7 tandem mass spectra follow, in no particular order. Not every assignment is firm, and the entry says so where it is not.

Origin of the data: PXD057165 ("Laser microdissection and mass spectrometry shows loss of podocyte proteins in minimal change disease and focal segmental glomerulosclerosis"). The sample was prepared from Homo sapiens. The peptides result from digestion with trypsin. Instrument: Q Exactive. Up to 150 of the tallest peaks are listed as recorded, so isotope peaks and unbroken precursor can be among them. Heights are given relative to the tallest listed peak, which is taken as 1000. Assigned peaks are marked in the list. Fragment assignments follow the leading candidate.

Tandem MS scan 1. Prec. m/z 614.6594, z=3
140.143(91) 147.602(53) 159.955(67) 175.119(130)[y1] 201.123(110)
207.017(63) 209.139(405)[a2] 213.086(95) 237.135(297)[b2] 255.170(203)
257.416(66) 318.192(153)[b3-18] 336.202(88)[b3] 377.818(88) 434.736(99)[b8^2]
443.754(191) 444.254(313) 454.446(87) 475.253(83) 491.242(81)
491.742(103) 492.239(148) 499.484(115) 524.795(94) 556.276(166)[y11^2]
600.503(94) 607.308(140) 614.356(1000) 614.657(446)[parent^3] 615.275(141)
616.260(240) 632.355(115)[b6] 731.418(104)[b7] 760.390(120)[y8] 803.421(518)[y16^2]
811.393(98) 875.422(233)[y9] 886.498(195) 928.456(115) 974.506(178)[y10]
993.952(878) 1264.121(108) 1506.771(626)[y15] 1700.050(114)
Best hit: HVVPAQVHVN(deam)GGALASER
Confidence: probable
Close rivals: none
Theoretical neutral mass: 1840.9544 Da; Explained intensity: 42%; Bond coverage: 8 of 17; Protein's organism: Homo sapiens

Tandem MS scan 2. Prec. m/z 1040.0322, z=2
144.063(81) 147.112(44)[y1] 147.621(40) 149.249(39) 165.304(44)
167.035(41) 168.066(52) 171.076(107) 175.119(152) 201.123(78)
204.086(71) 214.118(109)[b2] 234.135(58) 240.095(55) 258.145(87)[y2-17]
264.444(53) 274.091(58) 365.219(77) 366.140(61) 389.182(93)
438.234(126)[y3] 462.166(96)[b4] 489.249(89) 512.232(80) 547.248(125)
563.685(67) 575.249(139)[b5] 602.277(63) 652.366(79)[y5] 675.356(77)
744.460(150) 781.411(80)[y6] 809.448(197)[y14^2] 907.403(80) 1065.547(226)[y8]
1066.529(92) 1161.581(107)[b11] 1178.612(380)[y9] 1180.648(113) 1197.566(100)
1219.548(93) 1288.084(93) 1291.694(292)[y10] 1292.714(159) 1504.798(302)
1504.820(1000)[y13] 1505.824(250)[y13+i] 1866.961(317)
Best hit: VNPC(triox)IGGVILFHETLYQK
Confidence: probable
Close rivals: none
Theoretical neutral mass: 2078.0507 Da; Explained intensity: 50%; Bond coverage: 11 of 17; Protein's organism: Homo sapiens

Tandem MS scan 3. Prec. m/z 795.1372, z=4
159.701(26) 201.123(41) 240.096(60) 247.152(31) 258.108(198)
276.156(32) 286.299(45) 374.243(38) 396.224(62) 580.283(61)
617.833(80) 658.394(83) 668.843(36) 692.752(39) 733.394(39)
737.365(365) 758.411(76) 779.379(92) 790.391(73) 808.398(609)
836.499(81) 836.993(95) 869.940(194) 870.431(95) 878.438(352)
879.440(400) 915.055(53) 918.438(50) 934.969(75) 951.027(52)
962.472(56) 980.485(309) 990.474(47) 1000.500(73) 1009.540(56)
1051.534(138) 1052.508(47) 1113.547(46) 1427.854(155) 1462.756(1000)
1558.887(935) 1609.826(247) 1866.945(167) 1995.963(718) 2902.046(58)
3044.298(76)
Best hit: no peptide assigned

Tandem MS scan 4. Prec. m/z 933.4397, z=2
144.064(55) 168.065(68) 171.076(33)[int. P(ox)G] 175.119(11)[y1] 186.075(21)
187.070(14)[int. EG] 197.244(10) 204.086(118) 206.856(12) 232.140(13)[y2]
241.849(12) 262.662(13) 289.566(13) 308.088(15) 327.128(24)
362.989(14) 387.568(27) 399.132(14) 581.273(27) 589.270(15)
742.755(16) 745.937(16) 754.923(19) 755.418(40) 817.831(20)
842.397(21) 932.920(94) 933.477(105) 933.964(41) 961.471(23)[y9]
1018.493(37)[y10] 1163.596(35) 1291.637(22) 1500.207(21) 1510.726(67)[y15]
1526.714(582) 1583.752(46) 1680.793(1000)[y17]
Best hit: GQP(ox)GPP(ox)GPQGPP(ox)GIGYEGR
Confidence: outside chance
Close rivals: GQP(ox)GPPGP(ox)QGPP(ox)GIGYEGR - outside chance; GQPGPP(ox)GP(ox)QGPP(ox)GIGYEGR - outside chance
The doubt is over which residue is modified.

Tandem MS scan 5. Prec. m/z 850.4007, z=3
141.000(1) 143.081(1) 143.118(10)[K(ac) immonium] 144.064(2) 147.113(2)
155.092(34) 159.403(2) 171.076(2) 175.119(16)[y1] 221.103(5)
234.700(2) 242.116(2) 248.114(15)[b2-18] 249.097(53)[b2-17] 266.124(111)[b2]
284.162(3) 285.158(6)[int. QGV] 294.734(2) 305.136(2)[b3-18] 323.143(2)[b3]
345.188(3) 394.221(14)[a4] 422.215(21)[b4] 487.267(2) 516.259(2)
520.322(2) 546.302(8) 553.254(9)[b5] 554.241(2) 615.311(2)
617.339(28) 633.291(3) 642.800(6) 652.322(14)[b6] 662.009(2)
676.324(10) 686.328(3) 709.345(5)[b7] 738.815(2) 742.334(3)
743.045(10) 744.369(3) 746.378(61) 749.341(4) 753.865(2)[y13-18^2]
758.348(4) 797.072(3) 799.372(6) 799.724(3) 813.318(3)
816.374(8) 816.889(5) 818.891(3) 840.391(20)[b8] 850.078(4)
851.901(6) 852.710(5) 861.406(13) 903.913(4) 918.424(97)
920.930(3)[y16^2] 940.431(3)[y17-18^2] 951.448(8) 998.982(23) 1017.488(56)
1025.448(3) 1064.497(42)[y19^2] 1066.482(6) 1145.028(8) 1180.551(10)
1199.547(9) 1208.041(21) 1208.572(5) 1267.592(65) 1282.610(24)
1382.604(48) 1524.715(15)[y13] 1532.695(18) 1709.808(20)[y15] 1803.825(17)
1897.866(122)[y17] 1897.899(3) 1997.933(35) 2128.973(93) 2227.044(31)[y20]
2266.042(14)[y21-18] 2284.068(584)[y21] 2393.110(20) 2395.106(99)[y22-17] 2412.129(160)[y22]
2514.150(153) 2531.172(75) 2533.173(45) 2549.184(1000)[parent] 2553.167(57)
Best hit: HQGVMVGMGQK(ac)DSYVGDEAQSKR
Confidence: outside chance
Close rivals: HQGVMVGMGQKDSYVGDEAQSK(ac)R - outside chance
The doubt is over which residue is modified.

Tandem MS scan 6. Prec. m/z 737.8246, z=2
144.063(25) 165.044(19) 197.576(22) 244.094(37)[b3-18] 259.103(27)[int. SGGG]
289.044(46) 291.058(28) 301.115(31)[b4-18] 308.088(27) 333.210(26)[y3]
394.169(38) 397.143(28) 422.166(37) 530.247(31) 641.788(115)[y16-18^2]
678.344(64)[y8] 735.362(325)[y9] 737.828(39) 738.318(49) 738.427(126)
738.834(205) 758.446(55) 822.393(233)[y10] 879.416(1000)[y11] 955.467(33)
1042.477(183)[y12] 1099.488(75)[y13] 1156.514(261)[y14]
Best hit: SSSGGGYGSGGGGSSSVK
Confidence: probable
Close rivals: none
Theoretical neutral mass: 1473.6332 Da; Explained intensity: 75%; Bond coverage: 8 of 17; Protein's organism: Homo sapiens; Peptide ends: one end was not made by the enzyme

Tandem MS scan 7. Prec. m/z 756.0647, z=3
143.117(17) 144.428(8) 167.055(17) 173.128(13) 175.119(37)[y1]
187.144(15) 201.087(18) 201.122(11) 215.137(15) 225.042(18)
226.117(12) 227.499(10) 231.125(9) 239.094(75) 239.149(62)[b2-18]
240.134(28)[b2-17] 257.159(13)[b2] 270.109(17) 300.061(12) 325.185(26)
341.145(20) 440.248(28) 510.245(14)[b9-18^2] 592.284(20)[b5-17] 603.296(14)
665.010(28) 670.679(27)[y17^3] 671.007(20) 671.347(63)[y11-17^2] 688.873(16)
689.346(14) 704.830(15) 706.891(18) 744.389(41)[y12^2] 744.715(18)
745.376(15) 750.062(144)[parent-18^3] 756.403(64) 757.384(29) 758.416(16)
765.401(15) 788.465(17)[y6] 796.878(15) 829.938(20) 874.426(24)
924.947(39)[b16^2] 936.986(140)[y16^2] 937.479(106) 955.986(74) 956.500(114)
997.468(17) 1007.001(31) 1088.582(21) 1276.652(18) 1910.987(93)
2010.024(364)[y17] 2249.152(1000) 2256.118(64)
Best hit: QKHSQAVEELAEQLEQTK(me)R
Confidence: outside chance
Close rivals: QKHSQAVEELAEQLE(me)QTKR - outside chance
The doubt is over which residue is modified.